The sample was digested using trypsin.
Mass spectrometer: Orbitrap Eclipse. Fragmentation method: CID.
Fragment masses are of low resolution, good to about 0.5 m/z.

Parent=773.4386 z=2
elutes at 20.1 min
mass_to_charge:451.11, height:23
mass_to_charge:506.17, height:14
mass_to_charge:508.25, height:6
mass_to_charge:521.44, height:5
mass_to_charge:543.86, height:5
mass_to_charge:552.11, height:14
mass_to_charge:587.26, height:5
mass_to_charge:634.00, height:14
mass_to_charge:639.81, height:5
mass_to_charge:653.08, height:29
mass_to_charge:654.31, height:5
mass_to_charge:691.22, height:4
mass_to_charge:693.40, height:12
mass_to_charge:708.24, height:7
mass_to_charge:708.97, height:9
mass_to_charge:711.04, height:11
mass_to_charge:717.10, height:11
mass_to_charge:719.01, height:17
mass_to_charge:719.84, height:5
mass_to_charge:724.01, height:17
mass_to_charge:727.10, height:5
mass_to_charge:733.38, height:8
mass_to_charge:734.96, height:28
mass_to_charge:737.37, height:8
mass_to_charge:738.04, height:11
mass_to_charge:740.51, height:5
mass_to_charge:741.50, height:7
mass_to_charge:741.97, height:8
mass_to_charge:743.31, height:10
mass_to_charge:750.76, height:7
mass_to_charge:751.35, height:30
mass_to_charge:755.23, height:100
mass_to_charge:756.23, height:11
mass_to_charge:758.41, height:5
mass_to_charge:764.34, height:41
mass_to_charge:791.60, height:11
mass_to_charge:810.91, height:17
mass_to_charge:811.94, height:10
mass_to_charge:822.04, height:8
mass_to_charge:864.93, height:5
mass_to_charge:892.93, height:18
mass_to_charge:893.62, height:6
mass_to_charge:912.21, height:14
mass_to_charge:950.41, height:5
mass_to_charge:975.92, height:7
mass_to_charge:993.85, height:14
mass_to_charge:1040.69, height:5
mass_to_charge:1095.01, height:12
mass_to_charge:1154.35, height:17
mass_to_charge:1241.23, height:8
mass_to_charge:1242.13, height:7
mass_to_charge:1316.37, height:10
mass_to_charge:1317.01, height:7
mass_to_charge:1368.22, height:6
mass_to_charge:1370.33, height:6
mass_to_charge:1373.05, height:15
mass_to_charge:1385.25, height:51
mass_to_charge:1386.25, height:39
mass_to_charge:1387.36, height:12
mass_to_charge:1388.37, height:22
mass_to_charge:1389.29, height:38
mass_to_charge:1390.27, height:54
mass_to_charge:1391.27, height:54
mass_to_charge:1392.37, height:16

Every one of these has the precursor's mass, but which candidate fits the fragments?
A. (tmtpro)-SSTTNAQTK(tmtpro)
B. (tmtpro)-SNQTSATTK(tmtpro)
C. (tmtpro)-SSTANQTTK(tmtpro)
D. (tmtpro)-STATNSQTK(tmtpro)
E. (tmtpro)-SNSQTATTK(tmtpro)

It is B, (tmtpro)-SNQTSATTK(tmtpro).

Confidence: 99%
What each peak is: y1 451.11, y2 552.11, y3 653.08, y4 724.01, y6 912.21, y8 1154.35, b2 506.17, b3 634.00, b4 734.96, b5 822.04, b4-H2O 717.10, precursor-H2O 2+ 764.34